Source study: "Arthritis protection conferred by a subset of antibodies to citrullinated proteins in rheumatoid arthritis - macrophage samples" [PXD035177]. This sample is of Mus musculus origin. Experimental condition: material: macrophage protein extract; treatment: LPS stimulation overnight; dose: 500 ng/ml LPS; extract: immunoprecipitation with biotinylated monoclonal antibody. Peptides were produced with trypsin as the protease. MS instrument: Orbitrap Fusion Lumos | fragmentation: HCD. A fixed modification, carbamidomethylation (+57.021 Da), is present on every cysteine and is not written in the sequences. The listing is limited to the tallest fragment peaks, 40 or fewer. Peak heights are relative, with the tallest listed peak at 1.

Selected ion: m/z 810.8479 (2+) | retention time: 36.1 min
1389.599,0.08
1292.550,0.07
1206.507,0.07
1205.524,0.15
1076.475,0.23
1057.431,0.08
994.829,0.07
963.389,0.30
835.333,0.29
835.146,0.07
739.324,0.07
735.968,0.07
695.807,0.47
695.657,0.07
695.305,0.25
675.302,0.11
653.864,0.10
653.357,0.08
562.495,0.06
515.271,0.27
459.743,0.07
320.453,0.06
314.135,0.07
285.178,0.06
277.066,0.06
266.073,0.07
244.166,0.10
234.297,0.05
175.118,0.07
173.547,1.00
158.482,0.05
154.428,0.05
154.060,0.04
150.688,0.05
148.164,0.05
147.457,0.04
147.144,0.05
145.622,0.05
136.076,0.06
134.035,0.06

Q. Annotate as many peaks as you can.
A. 175.118 y1, 515.271 y4, 675.302 y5, 835.333 y6, 963.389 y7, 1076.475 y8, 1205.524 y9, 1292.550 y10, 1389.599 y11, 695.305 y11^2, 314.135 int. PSE

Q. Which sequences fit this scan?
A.
  GSSPSELQCCPGWR, 0.99

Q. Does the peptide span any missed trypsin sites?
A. It has none.